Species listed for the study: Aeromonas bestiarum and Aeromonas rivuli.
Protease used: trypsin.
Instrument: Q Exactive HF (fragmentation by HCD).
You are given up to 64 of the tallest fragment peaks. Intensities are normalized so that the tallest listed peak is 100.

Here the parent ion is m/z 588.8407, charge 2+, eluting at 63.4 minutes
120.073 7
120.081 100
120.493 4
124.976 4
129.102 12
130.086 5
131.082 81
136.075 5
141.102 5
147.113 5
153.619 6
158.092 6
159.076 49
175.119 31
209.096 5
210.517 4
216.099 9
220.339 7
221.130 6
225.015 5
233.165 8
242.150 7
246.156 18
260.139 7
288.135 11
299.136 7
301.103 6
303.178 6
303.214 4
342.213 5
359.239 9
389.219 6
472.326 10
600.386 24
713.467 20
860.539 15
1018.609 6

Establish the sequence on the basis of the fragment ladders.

The precursor has m/z 588.8407 and charge 2+, which gives a neutral mass of 1175.667 Da.

Beginning at water plus a proton (19.018), read the y ions from the C-terminus:
y1 175.119: +156.101 = R
y2 246.156: +71.037 = A
y3 359.239: +113.083 = L/I
y4 472.326: +113.087 = L/I
y5 600.386: +128.060 = Q
y6 713.467: +113.081 = L/I
y7 860.539: +147.072 = F
y9 1018.609: +158.070 = a gap (could be A + S, or G + T, in either order)
From the last y ion to the intact peptide (MH+): 158.07 = a gap (could be A + S, or G + T, in either order)

b series, read from the N-terminus, beginning at a proton (1.007):
b2 159.076: +158.069 = a gap (could be A + S, or G + T, in either order)
b3 216.099: +57.023 = G

The complement of y 860.539 lies 101.04 from b 216.099: T

Result: <gap 158.069>GTFLQLLAR, incomplete where a mass is shown. Each L may be isoleucine.

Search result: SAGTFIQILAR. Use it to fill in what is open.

The gap of 158.069 is SA, calculated 158.069.
Peptide mass: 1175.666 Da (calculated).

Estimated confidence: 0.99
Explained peaks:
- 120.081: imm. F
- 131.082: a2
- 159.076: b2
- 175.119: y1
- 600.386: y5
- 713.467: y6
- 246.156: y2
- 860.539: y7
- 472.326: y4
- 359.239: y3
- 216.099: b3
- 299.136: b4-H2O
- 242.150: IQ internal
- 1018.609: y9
- 158.092: y1-NH3
- 389.219: FIQ internal
- 342.213: y3-NH3